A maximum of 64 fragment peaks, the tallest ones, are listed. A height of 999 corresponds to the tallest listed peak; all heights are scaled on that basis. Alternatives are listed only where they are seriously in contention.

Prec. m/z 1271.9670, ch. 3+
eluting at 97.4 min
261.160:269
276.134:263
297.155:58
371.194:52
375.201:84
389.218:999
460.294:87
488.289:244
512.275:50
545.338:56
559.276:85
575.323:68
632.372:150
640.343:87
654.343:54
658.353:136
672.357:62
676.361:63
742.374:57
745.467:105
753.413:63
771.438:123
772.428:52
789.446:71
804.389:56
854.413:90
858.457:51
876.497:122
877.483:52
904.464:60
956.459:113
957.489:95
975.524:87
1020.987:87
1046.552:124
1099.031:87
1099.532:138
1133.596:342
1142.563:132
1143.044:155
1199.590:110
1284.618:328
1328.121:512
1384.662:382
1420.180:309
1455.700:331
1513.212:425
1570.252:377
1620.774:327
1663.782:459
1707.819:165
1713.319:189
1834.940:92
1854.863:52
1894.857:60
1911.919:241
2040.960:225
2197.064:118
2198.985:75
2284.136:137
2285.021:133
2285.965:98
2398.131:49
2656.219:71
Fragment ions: 545.34 -> y4; 632.37 -> y5; 745.47 -> y6; 876.50 -> y7; 1133.60 -> y9; 1707.82 -> y14; 854.41 -> y14++; 1854.86 -> y15; 1911.92 -> y16; 956.46 -> y16++; 2040.96 -> y17; 1020.99 -> y17++; 2197.06 -> y19; 1099.03 -> y19++; 1142.56 -> y20++; 1284.62 -> y23++; 1328.12 -> y24++; 1384.66 -> y25++; 1420.18 -> y26++; 1455.70 -> y27++; 1513.21 -> y28++; 1663.78 -> y31++; 261.16 -> b2; 389.22 -> b3; 488.29 -> b4; 575.32 -> b5; 676.36 -> b6; 789.45 -> b7; 904.46 -> b8; 975.52 -> b9; 1046.55 -> b10; 1713.32 -> b32++; 1894.86 -> y16-NH3; 658.35 -> b6-H2O; 771.44 -> b7-H2O; 772.43 -> b7-NH3; 957.49 -> b9-H2O; 460.29 -> a4; 276.13 -> int(FQ); 371.19 -> int(LDAA); 375.20 -> int(FQV); 1099.53 -> y19++ 13C
Assignment: LFQVSTLDAALSGNLSGVEGFTTQEDQEMLSRIEK
Probability correct: 0.99
Calculated mass: 3812.8778 Da
Matched intensity: 78%
Cleavages seen: 23 of 34
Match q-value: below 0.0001
Protein's organism: Mus musculus
Measured neutral mass: 3812.879 Da

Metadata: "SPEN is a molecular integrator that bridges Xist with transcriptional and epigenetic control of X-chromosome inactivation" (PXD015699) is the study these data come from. Sample: Mus musculus. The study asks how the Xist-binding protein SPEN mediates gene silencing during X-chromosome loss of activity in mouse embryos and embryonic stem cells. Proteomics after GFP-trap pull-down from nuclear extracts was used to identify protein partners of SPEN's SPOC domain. Sample conditions: material: nuclear extract; extract: GFP-trap immunoprecipitate. Protease for the digest: trypsin. The fragmentation method was HCD, and the measurements were made on Q Exactive HF-X.